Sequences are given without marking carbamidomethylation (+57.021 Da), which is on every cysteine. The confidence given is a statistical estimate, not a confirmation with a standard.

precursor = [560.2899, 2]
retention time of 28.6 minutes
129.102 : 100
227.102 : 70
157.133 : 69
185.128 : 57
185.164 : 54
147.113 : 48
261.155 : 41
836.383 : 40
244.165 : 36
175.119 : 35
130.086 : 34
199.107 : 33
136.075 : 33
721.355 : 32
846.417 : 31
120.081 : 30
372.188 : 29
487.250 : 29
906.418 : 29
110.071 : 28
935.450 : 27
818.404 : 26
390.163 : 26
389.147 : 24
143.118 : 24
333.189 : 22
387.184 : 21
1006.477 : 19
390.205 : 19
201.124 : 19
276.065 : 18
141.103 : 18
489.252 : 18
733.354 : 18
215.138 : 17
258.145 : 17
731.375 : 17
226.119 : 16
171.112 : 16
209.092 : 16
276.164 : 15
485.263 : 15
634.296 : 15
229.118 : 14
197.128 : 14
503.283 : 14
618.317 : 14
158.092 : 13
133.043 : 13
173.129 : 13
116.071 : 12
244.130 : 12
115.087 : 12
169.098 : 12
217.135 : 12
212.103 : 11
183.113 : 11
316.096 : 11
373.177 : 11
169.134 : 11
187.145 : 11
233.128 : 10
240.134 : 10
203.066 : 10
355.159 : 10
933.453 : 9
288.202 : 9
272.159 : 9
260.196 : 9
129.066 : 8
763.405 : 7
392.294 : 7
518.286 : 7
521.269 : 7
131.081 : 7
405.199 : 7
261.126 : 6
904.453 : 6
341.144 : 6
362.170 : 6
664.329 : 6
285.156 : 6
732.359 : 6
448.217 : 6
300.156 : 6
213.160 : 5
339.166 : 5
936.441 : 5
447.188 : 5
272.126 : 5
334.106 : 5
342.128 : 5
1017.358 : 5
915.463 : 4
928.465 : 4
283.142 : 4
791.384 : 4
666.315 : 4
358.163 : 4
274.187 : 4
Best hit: LAVDSMIENK
Estimated confidence: confident, 99%
Chemical formula: C47H82N12O17S | Error: +1.0 ppm | Cleavages seen: 6 of 9 | Taxon: Apis mellifera | Observed mass: 1118.565 Da
Peaks accounted for:
m/z 147.113: y(1)
m/z 261.155: y(2)
m/z 503.283: y(4)
m/z 721.355: y(6)
m/z 836.383: y(7)
m/z 935.450: y(8)
m/z 185.128: b(2)
m/z 129.102: y(1)-H2O
m/z 130.086: y(1)-NH3
m/z 244.130: y(2)-NH3
m/z 372.188: y(3)-H2O
m/z 157.133: a(2)
m/z 316.096: int DSM-H2O
m/z 334.106: int DSM
m/z 447.188: int DSMI

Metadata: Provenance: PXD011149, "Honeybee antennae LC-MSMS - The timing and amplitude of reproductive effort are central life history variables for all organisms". organism=Apis mellifera. Proteolysis was carried out with trypsin. Note that the instrument was Q Exactive.